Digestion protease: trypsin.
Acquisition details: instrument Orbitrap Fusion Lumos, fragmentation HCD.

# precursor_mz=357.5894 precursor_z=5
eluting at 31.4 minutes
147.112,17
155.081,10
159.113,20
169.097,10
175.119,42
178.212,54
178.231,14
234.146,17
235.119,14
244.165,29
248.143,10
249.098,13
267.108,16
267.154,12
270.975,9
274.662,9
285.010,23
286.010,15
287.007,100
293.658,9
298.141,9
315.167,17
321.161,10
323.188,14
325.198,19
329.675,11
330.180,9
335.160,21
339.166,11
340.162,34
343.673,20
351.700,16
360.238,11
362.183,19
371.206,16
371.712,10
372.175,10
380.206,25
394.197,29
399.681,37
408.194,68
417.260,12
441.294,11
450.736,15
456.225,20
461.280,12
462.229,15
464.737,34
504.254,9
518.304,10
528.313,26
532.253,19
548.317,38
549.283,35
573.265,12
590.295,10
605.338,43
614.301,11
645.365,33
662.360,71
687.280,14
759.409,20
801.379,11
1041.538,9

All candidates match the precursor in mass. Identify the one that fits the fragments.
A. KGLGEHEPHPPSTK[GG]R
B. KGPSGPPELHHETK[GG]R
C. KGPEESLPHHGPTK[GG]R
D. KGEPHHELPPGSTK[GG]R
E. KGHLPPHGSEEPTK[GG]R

D: KGEPHHELPPGSTK[GG]R. Matched fragment ions of the b and y series: 7 for A, 3 for B, 3 for C, 13 for D and 4 for E.

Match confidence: secure, 99%
Marked peaks:
y1+: 175.12
y2+: 417.26
y3+: 518.30
y4+: 605.34
y5+: 662.36
y6+: 759.41
y6++: 380.21
b3+: 315.17
b5+: 549.28
b6++: 343.67
b7++: 408.19
b8++: 464.74
b11++: 590.30
y6-H2O++: 371.21
b2-NH3+: 169.10
b3-NH3+: 298.14
b5-NH3+: 532.25
b6-NH3++: 335.16
b7-NH3++: 399.68
b8-NH3++: 456.23
b9-H2O++: 504.25
int PG: 155.08
int PH: 235.12
int HE-H2O: 249.10
int HE: 267.11
int PPGS: 339.17